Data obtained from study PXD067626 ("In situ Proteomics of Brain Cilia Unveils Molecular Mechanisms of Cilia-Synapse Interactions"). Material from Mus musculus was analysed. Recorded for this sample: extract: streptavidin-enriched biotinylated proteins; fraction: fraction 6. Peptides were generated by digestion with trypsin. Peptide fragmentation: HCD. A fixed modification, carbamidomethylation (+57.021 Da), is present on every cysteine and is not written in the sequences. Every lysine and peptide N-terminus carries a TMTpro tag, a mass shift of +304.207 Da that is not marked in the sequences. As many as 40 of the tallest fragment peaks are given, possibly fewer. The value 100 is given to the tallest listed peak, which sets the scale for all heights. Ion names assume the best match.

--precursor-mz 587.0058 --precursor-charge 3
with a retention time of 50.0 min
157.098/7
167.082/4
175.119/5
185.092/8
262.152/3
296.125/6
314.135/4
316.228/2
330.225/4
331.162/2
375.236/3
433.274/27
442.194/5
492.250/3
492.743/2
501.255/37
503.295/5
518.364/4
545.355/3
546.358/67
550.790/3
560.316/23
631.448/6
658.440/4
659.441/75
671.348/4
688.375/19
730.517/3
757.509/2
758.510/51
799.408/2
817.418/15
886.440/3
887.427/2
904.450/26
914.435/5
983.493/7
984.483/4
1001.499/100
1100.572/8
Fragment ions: 157.10 is internal PS-CO, 167.08 is internal PS-H2O, 175.12 is y_1, 185.09 is internal PS, 262.15 is y_2, 296.13 is internal PSE-H2O, 314.14 is internal PSE, 375.24 is y_3, 433.27 is b_1, 442.19 is internal PSEQ, 492.25 is y_10-H2O++, 492.74 is y_10-NH3++, 501.26 is y_10++, 503.30 is y_5, 518.36 is a_2, 546.36 is b_2, 550.79 is y_11++, 560.32 is y_6, 631.45 is a_3, 659.44 is b_3, 671.35 is y_7-NH3, 688.38 is y_7, 730.52 is a_4, 758.51 is b_4, 799.41 is y_8-H2O, 817.42 is y_8, 886.44 is y_9-H2O, 887.43 is y_9-NH3, 904.45 is y_9, 983.49 is y_10-H2O, 984.48 is y_10-NH3, 1001.50 is y_10, 1100.57 is y_11
Leading candidate: QLIVPSEQGGALSR [0.99]
Modifications: only the fixed ones
Mass error: -0.3 ppm
Bonds covered: 12 of 13
Protein match: AP-3 complex subunit beta-2 (Ap3b2, Q9JME5)
Residues: 584-597
Neutral mass: 1757.996 Da
Residues whose order the peaks leave open: G10-A11